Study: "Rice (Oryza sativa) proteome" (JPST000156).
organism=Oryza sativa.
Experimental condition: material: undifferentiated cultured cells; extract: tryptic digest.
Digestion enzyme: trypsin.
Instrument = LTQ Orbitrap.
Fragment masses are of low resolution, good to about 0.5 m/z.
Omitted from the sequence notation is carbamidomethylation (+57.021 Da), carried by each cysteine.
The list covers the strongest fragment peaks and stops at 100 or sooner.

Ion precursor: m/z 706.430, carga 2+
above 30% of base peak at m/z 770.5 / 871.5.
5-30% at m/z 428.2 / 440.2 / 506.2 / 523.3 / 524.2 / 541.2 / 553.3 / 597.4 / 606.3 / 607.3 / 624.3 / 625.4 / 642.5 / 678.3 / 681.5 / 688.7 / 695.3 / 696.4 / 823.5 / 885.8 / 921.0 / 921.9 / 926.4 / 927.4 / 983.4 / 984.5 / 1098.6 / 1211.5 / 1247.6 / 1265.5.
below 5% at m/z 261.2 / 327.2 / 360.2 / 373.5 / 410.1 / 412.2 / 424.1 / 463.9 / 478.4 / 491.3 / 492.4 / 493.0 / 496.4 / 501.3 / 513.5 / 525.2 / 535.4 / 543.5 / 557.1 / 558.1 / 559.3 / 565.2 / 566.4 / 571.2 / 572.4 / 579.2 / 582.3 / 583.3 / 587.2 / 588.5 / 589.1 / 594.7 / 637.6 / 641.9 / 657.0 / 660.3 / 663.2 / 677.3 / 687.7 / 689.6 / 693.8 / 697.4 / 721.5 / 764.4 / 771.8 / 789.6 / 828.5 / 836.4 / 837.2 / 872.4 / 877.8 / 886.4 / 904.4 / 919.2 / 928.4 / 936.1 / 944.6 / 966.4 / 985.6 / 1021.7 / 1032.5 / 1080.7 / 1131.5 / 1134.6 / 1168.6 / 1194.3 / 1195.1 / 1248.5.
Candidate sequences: {"TVLNLTAPTQLIK": "99%"}
Modified residues: none
Formula: C64H114N16O19
Monoisotopic mass: 1410.8446 Da
Matched intensity: 55%
Bond coverage: 7 of 12
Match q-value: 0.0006
Precursor neutral mass: 1410.845 Da
Explained peaks: 871.5: y8 | 770.5: y7 | 984.5: y9 | 541.2: b5 | 1265.5: b12 | 606.3: y11^2 | 597.4: y11-H2O^2 | 681.5: y6-H2O | 625.4: b6-NH3 | 1098.6: y10 | 642.5: b6 | 523.3: b5-H2O | 695.3: b7-H2O | 624.3: b6-H2O | 1211.5: y11 | 1247.6: b12-H2O | 428.2: b4 | 410.1: b4-H2O | 985.6: y9 M+1 | 501.3: y4 | 1134.6: b11-H2O | 872.4: y8 M+1